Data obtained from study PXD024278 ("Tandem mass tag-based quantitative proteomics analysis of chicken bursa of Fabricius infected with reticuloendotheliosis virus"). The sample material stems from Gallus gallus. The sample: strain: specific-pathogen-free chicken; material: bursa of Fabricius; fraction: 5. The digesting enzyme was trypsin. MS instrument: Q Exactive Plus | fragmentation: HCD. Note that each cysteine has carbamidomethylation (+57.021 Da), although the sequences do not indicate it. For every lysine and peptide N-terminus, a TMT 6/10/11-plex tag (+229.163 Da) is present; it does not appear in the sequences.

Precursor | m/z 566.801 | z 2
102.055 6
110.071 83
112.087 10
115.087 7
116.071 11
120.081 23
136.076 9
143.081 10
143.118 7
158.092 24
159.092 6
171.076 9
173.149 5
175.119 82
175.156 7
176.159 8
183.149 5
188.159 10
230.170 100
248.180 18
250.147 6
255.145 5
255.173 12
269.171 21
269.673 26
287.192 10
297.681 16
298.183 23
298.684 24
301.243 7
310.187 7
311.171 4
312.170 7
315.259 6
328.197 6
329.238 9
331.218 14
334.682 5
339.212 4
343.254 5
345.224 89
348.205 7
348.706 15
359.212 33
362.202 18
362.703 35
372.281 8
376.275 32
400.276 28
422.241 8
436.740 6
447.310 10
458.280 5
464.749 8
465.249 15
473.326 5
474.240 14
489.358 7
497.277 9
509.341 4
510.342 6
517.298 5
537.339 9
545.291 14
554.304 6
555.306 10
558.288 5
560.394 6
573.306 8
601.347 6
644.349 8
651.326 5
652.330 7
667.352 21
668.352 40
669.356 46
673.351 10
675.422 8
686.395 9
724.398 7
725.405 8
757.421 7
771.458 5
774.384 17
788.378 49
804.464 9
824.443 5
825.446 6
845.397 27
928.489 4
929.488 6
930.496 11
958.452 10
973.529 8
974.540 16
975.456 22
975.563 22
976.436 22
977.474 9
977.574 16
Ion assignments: 175.119 -> y1 +R | 345.224 -> y3 +GL | 774.384 -> y6 +WQD | 359.212 -> b1 +E | 545.291 -> b2 +W | 673.351 -> b3 +Q | 788.378 -> b4 +D | 845.397 -> b5 +G | 158.092 -> y1-NH3 | 328.197 -> y3-NH3 | 331.218 -> a1 | 517.298 -> a2 | 558.288 -> prec-NH3++ | 102.055 -> imm E | 112.087 -> imm R-NH3 | 159.092 -> imm W | 230.170 -> intact tag
Top candidate: EWQDGLR (very high, 98%)
Formula: C47[13C]4H78N13[15N]O15 | Explained intensity: 32% | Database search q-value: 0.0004 | Measured neutral mass: 1131.587 Da